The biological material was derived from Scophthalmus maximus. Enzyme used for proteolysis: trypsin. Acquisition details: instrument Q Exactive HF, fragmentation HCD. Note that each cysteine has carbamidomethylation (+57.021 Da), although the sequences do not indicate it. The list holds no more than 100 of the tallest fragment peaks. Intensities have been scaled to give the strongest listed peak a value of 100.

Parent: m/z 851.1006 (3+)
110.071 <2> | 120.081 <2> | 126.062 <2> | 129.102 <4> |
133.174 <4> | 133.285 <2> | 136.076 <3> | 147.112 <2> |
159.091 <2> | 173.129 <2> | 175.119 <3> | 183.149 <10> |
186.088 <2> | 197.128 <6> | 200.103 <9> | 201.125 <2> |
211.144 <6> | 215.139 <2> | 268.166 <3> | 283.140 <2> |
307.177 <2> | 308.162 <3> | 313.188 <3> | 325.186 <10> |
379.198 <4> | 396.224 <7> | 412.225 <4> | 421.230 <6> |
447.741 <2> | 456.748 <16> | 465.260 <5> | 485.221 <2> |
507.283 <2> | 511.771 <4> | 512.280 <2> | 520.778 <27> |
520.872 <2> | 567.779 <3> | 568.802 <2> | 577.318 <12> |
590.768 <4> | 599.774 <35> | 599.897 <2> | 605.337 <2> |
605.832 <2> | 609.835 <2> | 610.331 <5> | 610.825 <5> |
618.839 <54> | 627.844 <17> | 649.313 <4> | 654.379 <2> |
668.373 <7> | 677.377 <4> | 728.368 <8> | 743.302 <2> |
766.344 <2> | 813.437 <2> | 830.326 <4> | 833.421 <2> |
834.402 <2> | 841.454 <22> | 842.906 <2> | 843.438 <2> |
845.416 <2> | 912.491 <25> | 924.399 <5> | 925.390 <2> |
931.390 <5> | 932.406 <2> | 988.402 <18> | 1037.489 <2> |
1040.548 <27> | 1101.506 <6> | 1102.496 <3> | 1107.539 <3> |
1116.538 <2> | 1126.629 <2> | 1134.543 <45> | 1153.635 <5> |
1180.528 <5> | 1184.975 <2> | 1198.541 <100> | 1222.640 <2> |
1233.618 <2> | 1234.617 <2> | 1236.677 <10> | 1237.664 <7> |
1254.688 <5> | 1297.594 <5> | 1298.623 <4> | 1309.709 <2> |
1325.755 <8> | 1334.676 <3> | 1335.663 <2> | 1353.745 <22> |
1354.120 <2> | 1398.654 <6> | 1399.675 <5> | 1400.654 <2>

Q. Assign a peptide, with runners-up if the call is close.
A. RPGQSTTIAQITVPIGTSEEYM[Oxidation]R
Chance of being right: 99%

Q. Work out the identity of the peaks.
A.
immonium Y 136.076
int. TV-CO 173.129
y1 175.119
int. PI-CO 183.149
int. GQ 186.088
int. VP 197.128
int. AQ 200.103
int. TV 201.125
int. PI 211.144
int. TI 215.139
int. PIG 268.166
int. PGQ 283.140
int. IAQ 313.188
b8-H2O++ 412.225
b8++ 421.230
b9-H2O++ 447.741
b9++ 456.748
y3 485.221
b10-H2O++ 511.771
b10++ 520.778
y10-CH4SO++ 567.779
b11-NH3++ 568.802
b11++ 577.318
y10-H2O++ 590.768
y10++ 599.774
b12-H2O++ 618.839
b12++ 627.844
y11++ 649.313
b13-H2O++ 668.373
b13++ 677.377
b7 728.368
y5 743.302
y6 830.326
b8 841.454
prec-NH3+++ 845.416
b9 912.491
y8-CH4SO 924.399
y7 931.390
y8 988.402
y9-CH4SO 1037.489
b10 1040.548
y10-CH4SO 1134.543
b11 1153.635
y10-H2O 1180.528
y10 1198.541
y11-CH4SO 1233.618
y11-CH4SO iso1 1234.617
b12-H2O 1236.677
b12-NH3 1237.664
b12 1254.688
a13 1325.755
b13 1353.745
y12 1398.654

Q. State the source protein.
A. Uncharacterized protein (A0A8D3BHI7), residues 223 to 245; the same sequence is also encoded elsewhere (other genes: 1).

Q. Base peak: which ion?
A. m/z 1198.541 = y10; the last 10 residues (PIGTSEEYMR), charge 1+.

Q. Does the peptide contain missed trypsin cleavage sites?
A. No missed cleavages.

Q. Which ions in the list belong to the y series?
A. y1, y3, y5, y6, y7, y8, y10, y11 and y12.